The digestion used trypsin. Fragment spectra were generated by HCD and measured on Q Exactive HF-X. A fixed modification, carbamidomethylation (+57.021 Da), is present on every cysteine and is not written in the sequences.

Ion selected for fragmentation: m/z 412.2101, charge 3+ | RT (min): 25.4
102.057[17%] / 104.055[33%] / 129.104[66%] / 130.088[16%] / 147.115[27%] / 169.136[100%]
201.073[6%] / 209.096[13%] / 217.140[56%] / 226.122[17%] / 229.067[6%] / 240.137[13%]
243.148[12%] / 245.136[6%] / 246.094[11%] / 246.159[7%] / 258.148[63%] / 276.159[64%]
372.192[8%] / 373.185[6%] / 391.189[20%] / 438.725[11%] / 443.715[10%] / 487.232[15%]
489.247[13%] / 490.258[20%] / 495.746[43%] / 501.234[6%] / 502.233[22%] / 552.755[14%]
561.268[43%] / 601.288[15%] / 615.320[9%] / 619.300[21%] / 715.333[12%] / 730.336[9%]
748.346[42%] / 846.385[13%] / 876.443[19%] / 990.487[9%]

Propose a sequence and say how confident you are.
LMNKEEVDEK (99%)

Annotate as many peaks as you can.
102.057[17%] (imm. E) / 104.055[33%] (imm. M) / 129.104[66%] (y1-H2O) / 130.088[16%] (y1-NH3) / 147.115[27%] (y1) / 169.136[100%] (unknown)
201.073[6%] (unknown) / 209.096[13%] (unknown) / 217.140[56%] (a2) / 226.122[17%] (unknown) / 229.067[6%] (unknown) / 240.137[13%] (unknown)
243.148[12%] (int(NK)) / 245.136[6%] (b2) / 246.094[11%] (int(MN)) / 246.159[7%] (unknown) / 258.148[63%] (y2-H2O) / 276.159[64%] (y2)
372.192[8%] (int(NKE)) / 373.185[6%] (b6++) / 391.189[20%] (y3) / 438.725[11%] (y7++) / 443.715[10%] (unknown) / 487.232[15%] (y8-NH3++)
489.247[13%] (unknown) / 490.258[20%] (y4) / 495.746[43%] (y8++) / 501.234[6%] (int(NKEE)) / 502.233[22%] (unknown) / 552.755[14%] (y9-NH3++)
561.268[43%] (y9++) / 601.288[15%] (y5-H2O) / 615.320[9%] (unknown) / 619.300[21%] (y5) / 715.333[12%] (unknown) / 730.336[9%] (y6-H2O)
748.346[42%] (y6) / 846.385[13%] (unknown) / 876.443[19%] (y7) / 990.487[9%] (y8)

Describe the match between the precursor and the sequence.
From the calculated m/z, 412.2043, an error of +14.0 ppm follows.

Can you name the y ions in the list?
y1, y2, y3, y4, y5, y6, y7, y8 and y9.

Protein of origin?
Catabolite control protein A (ccpA, A0AAW9K3S8, Carnobacterium maltaromaticum), residues 309 to 318.

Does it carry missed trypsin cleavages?
Count: 1. Location: after K4.